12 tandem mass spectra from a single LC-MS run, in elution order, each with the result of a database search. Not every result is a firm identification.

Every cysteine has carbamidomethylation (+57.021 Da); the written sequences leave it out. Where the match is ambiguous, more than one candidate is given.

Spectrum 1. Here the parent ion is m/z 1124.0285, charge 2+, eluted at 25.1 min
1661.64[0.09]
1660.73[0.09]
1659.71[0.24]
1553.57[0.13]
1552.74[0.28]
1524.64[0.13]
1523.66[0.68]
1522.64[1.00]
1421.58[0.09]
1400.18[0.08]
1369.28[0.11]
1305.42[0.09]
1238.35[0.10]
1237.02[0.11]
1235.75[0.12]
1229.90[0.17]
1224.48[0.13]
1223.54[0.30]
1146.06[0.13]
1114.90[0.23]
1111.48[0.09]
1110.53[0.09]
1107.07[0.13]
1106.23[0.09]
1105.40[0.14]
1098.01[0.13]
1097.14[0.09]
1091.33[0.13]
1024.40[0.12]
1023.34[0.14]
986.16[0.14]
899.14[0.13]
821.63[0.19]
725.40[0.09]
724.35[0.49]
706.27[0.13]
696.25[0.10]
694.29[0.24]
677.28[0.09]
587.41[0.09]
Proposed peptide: unassigned

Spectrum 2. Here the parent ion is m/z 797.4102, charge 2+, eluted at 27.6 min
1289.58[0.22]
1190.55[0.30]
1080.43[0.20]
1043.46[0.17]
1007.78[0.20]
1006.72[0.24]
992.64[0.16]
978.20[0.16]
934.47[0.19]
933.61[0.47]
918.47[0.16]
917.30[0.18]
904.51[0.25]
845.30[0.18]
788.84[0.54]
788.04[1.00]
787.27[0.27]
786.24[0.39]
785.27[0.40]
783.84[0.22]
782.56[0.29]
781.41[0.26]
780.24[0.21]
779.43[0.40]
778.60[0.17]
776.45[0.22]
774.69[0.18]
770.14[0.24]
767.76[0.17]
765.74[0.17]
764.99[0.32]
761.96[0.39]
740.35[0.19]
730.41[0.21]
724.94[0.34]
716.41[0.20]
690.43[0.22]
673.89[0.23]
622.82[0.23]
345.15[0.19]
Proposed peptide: RLGIFEETEDVTGK
Confidence: leaning
Next best: -
Annotation: b6 716.41 | b7 845.30 | b10 1190.55 | b11 1289.58 | precursor-H2O++ 788.04

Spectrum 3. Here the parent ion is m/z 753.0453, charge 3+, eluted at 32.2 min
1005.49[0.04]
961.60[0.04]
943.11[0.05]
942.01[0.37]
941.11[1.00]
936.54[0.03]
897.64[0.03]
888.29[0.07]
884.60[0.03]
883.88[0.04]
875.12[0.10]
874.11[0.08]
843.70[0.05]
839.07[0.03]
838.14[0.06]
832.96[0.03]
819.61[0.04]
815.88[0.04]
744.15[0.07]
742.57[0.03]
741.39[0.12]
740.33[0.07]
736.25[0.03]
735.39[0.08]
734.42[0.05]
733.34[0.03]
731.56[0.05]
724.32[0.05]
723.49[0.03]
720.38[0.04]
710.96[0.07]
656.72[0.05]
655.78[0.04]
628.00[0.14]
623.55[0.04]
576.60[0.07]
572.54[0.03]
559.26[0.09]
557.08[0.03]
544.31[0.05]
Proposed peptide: unknown

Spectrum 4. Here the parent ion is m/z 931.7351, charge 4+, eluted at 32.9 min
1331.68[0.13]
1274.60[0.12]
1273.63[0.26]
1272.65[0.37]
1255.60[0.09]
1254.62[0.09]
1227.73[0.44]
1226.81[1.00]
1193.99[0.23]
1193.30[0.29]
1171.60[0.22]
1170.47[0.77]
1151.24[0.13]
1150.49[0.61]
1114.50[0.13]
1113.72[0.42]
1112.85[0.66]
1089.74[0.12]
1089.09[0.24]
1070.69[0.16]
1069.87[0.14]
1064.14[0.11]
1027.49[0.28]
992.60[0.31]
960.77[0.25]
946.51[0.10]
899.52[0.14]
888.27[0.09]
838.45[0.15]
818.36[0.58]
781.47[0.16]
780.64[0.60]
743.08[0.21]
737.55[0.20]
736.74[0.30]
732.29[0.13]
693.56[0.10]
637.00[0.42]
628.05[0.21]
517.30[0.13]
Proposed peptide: VISHAISEHVEDAGVHSGDATLILPTQTISQGAIEK
Confidence: fairly confident
Next best: -
Molecular formula: C161H263N45O56
Protein's organism: Equus caballus
Annotation: y5 517.30 | y7 732.29 | y9 946.51 | y12 1272.65 | y12++ 637.00 | y13++ 693.56 | b22+++ 743.08 | b23++ 1170.47 | b23+++ 780.64 | b24++ 1226.81 | b24+++ 818.36 | b28+++ 960.77 | b30+++ 1027.49 | b32+++ 1089.09 | b33+++ 1112.85 | b34+++ 1150.49 | y12-H2O 1254.62 | y12-NH3 1255.60 | y12 isotope 1273.63

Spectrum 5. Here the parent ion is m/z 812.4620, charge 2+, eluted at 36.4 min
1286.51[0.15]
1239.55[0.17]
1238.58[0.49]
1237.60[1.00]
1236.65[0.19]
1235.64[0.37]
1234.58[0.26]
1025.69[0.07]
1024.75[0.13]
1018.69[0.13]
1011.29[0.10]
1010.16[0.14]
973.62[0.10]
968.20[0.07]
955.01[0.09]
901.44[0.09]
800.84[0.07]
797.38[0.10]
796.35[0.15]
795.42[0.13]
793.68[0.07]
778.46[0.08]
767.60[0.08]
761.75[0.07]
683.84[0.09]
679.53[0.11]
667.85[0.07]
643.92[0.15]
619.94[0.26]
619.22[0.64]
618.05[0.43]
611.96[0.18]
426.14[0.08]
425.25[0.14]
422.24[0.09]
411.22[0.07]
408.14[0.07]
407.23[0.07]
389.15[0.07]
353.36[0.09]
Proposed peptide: none found

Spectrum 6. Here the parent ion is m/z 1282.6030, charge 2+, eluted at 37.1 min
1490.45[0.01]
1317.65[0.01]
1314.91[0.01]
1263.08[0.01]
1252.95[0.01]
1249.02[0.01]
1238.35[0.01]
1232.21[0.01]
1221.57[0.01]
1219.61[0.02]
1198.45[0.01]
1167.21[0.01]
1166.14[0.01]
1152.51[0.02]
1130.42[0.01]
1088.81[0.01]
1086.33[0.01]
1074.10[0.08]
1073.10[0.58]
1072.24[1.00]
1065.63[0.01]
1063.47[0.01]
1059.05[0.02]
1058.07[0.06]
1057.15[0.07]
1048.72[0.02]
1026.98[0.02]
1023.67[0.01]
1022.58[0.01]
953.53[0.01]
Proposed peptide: unassigned

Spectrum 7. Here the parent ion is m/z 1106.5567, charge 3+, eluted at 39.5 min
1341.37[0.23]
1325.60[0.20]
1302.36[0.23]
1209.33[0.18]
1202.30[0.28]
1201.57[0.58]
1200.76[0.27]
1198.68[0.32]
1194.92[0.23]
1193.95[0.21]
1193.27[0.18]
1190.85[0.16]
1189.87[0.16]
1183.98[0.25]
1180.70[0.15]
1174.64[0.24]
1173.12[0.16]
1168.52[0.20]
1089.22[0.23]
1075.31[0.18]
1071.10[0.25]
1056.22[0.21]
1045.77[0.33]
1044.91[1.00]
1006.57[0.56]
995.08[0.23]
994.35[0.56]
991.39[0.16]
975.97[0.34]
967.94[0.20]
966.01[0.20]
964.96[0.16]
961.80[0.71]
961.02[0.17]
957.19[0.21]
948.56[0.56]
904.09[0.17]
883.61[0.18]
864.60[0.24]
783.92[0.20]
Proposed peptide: no reliable match

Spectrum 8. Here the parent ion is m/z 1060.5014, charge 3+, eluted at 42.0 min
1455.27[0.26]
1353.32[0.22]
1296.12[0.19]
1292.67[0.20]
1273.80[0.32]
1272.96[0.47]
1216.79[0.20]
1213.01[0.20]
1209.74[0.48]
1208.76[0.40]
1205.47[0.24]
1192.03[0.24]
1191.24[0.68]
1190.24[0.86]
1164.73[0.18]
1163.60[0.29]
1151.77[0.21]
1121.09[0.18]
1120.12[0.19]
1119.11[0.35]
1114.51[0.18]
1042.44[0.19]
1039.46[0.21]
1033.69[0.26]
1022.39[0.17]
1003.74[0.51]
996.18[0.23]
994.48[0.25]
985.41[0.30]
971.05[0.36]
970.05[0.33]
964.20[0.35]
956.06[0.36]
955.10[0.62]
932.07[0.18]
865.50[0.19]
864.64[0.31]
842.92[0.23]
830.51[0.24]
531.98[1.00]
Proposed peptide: GNVGM(+15.99)NCQQALQTLIQETDPGADYRIDR
Confidence: leaning
Next best: -
Annotation: y9++ 531.98 | y16++ 932.07 | y17++ 996.18 | y22++ 1296.12 | y22+++ 864.64 | y23++ 1353.32 | y25++ 1455.27 | y26+++ 1003.74

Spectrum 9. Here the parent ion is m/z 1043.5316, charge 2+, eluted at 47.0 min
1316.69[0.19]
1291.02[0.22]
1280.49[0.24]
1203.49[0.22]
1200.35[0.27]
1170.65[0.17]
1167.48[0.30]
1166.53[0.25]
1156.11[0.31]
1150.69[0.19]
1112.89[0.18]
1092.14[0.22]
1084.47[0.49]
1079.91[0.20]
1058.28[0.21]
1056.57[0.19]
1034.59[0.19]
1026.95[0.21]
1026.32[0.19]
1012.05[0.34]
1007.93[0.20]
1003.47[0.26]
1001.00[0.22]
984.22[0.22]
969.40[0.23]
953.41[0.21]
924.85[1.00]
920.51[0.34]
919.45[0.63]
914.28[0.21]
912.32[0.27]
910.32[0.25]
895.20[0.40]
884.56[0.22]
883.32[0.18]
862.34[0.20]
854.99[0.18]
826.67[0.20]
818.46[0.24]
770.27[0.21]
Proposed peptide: DLEIAEVLFHPNYNINGK
Confidence: leaning
Next best: -
Annotation: y8 919.45 | y9 1056.57 | y10 1203.49 | y11 1316.69 | b7 770.27 | b8 883.32 | b10 1167.48 | precursor-H2O++ 1034.59 | y8 isotope 920.51

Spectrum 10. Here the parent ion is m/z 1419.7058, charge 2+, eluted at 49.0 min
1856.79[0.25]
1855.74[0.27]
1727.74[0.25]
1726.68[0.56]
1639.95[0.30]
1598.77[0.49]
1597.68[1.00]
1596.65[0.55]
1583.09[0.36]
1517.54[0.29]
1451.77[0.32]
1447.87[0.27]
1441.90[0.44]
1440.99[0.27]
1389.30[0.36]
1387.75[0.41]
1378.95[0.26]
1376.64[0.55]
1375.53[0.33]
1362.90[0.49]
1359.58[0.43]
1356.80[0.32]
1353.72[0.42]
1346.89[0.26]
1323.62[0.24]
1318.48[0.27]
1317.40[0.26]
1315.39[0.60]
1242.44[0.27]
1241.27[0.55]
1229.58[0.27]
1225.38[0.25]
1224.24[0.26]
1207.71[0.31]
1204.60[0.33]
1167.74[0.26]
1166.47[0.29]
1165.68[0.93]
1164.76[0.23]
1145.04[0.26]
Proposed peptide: none found

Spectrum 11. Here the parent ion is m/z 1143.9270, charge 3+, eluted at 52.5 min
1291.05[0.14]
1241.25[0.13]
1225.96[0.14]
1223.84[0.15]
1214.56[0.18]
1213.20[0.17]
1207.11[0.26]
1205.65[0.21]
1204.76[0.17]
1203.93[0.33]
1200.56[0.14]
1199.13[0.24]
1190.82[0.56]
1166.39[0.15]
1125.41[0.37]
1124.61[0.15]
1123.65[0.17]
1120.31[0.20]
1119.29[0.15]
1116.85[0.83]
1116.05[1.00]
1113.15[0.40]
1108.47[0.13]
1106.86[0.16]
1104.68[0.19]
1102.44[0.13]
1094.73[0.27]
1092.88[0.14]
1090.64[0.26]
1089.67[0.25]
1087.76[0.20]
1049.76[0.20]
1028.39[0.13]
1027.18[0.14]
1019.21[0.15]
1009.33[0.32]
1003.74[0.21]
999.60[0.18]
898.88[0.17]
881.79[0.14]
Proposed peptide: none found

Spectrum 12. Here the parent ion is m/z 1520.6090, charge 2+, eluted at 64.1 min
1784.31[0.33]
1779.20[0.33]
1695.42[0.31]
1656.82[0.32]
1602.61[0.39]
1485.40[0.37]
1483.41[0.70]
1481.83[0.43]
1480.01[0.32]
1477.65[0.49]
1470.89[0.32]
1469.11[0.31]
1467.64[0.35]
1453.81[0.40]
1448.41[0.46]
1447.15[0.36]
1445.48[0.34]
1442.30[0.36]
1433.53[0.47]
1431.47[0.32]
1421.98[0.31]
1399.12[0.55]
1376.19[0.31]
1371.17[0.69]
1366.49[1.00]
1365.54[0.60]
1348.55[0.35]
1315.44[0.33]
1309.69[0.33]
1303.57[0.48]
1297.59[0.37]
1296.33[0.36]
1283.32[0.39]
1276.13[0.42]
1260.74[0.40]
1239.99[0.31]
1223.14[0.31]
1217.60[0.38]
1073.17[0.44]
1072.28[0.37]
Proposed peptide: unidentified

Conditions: The material is from Equus caballus. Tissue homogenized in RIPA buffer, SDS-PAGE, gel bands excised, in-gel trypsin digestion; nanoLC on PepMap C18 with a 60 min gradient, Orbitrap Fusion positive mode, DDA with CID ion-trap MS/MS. Protease: trypsin. The instrument used was Orbitrap Fusion. Fragment m/z values are accurate only to about 0.5.